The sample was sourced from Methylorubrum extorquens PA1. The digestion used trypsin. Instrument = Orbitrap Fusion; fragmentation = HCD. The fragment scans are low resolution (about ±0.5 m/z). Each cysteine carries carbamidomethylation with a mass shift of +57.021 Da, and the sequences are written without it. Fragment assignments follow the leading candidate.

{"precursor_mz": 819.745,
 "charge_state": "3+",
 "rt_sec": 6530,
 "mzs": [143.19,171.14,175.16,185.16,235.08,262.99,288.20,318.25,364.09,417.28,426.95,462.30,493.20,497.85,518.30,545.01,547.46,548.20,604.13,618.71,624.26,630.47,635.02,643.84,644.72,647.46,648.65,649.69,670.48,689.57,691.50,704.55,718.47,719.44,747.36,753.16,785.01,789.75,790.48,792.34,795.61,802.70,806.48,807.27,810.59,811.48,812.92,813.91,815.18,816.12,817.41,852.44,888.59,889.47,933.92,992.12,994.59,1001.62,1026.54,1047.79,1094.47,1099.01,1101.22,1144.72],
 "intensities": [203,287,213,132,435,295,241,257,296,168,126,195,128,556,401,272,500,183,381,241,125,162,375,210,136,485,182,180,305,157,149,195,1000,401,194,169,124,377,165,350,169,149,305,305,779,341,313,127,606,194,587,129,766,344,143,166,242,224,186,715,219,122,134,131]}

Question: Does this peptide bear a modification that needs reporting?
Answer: Modifications to report: none.

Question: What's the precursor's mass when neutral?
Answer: 2456.213 Da = 3 × (m/z − 1.00728).

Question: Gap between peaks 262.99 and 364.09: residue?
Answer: The spacing of 101.10 matches threonine (T), whose residue mass is 101.05.

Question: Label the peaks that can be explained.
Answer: 175.16: y1, 288.20: y2, 417.28: y3, 518.30: y4, 647.46: y5, 718.47: y6, 817.41: y7, 888.59: y8, 1001.62: y9, 1047.79: y20²⁺, 262.99: b2, 364.09: b3, 643.84: b12²⁺, 635.02: b12-H2O²⁺, 670.48: b13-H2O²⁺, 235.08: a2, 648.65: y5 iso1, 719.44: y6 iso1, 889.47: y8 iso1

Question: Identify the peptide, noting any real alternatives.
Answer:
1. DFTPPENADVEAAVLAVAETELR, confident

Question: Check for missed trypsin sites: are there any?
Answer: Missed cleavages: none.

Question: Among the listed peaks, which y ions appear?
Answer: y1, y2, y3, y4, y5, y6, y7, y8, y9 and y20.

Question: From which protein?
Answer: Polyribonucleotide nucleotidyltransferase (pnp, A9W8P8), residues 232 to 254.